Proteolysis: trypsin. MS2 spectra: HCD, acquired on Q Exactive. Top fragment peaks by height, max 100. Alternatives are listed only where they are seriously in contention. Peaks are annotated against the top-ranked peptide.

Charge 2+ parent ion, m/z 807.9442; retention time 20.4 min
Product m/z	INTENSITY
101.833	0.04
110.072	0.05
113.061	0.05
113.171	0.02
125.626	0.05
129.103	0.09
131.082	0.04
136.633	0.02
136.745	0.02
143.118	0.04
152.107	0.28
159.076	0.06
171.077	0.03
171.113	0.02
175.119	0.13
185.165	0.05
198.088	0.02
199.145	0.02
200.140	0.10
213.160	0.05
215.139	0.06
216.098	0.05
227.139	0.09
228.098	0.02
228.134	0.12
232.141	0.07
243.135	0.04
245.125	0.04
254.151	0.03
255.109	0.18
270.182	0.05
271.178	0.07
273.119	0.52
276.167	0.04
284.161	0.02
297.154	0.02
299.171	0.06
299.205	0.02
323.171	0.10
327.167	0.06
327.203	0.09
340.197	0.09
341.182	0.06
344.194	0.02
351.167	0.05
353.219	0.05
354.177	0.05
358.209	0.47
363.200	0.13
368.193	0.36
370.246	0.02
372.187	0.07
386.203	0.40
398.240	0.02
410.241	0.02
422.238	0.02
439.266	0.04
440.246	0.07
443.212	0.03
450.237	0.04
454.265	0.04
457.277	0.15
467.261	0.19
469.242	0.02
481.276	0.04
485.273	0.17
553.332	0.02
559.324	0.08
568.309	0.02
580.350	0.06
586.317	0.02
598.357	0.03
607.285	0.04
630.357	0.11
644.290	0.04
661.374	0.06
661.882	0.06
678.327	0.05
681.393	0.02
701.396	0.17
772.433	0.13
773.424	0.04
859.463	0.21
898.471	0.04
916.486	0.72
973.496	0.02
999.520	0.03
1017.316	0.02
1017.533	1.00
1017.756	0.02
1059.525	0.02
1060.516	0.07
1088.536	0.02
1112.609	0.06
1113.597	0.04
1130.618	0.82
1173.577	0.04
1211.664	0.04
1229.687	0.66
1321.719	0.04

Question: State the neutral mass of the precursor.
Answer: 1613.874 Da, the result of (m/z minus 1.00728) times 2.

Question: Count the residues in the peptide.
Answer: Residues: 17.

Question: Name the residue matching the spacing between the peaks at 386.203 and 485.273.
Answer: Measured gap 99.070 versus residue mass 99.068: a match to valine (V).

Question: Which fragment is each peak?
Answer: {"175.119": "y_1+", "276.167": "y_2+", "363.200": "y_3+", "559.324": "y_4+", "630.357": "y_5+", "701.396": "y_6+", "772.433": "y_7+", "859.463": "y_8+", "916.486": "y_9+", "1017.533": "y_10+", "1130.618": "y_11+", "1229.687": "y_12+", "159.076": "b_2+", "216.098": "b_3+", "273.119": "b_4+", "386.203": "b_5+", "485.273": "b_6+", "598.357": "b_7+", "898.471": "y_9-H2O+", "450.237": "y_9-NH3++", "999.520": "y_10-H2O+", "1112.609": "y_11-H2O+", "1113.597": "y_11-NH3+", "198.088": "b_3-H2O+", "255.109": "b_4-H2O+", "368.193": "b_5-H2O+", "467.261": "b_6-H2O+", "580.350": "b_7-H2O+", "681.393": "b_8-H2O+", "1321.719": "b_15-H2O+", "131.082": "a_2+", "245.125": "a_4+", "358.209": "a_5+", "457.277": "a_6+", "143.118": "int. GI-CO", "171.113": "int. GI", "185.165": "int. IV-CO", "213.160": "int. IV", "215.139": "int. LT", "228.134": "int. GGI", "270.182": "int. GIV", "284.161": "int. K[+68.0262]S", "299.171": "int. AGGI", "327.203": "int. GGIV", "410.241": "int. AAAK[+68.0262]"}

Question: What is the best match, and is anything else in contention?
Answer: SAGGIVLTGSAAAK[+68.0262]STR [0.99]

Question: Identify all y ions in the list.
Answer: y1, y2, y3, y4, y5, y6, y7, y8, y9, y10, y11 and y12.

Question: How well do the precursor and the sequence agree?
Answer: Theory gives m/z 807.9441; the error is then +0.1 ppm.

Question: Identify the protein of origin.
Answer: Co-chaperonin GroES (groES, P0A6G1), residues 21 to 37.

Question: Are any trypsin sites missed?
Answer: No.